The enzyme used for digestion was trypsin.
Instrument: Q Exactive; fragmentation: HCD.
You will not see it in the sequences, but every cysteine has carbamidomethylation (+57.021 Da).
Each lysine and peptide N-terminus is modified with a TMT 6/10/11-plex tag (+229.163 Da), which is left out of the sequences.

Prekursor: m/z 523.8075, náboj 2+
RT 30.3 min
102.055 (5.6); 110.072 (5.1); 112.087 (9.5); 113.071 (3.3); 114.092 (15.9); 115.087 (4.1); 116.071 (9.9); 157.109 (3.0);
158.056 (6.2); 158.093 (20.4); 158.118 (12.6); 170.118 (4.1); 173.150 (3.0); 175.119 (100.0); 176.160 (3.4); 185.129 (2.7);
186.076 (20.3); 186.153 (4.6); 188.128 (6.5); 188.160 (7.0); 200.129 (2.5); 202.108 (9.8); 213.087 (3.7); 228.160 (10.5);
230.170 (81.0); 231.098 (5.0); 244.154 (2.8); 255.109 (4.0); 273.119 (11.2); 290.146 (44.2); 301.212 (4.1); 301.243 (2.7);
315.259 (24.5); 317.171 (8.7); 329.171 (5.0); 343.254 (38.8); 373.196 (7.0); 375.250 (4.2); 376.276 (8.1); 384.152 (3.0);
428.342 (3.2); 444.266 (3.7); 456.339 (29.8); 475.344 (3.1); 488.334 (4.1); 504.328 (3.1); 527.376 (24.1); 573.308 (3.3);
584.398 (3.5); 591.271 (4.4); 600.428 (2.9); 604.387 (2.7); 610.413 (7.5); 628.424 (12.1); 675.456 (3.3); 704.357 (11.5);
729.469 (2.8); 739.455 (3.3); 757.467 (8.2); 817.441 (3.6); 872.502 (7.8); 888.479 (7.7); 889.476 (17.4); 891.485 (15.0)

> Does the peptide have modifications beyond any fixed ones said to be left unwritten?
Nope.

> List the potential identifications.
ILATEDR (near certain)

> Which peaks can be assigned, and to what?
175.12: y1 | 230.17: tag ion | 290.15: y2 | 343.25: b1 | 456.34: b2 | 315.26: a1 | 527.38: b3 | 158.09: y1-NH3 | 628.42: b4 | 704.36: y6 | 273.12: y2-NH3 | 112.09: imm. R-NH3 | 757.47: b5 | 610.41: b4-H2O | 102.06: imm. E | 231.10: internal TE | 591.27: y5 | 213.09: internal TE-H2O | 739.46: b5-H2O | 428.34: a2 | 157.11: y1-H2O | 600.43: a4 | 729.47: a5 | 185.13: internal LA

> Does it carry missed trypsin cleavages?
No site was missed.

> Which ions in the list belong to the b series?
b1, b2, b3, b4 and b5.

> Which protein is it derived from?
Ras-related protein Rab-9A (Rab9a, Q9R0M6), residues 172 to 178 (shared; other genes: 1).